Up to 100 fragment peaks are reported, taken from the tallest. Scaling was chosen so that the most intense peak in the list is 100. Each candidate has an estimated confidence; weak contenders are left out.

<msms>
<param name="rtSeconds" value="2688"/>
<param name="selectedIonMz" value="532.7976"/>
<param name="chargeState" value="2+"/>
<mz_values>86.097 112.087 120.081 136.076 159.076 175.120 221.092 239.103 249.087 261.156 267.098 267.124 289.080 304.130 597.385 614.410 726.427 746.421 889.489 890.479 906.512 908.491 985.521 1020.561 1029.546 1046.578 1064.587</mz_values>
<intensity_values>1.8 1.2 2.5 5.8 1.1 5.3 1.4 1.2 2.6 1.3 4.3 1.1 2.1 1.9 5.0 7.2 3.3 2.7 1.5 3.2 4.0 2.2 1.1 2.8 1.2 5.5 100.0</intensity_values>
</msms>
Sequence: GTYEGLLRR (0.90)
Modifications: none
Molecular formula: C46H77N15O14
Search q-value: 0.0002
Species: Homo sapiens
Order taken from the database: G1-T2, Y3-E4, G5-R8
Assignments:
mz,ion
175.12,y1
614.41,y5
906.51,y7
159.08,b2
890.48,b8
597.39,y5-NH3
726.43,y6-NH3
889.49,y7-NH3
304.13,b3-H2O
1064.59,p
86.10,imm. L/I
112.09,imm. R-NH3
136.08,imm. Y

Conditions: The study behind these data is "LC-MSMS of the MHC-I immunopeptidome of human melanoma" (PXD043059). This sample is of Homo sapiens origin. Sample details: extract: MHC class I immunoprecipitated peptides. These are peptides measured without any protease digest. Recorded on orbitrap.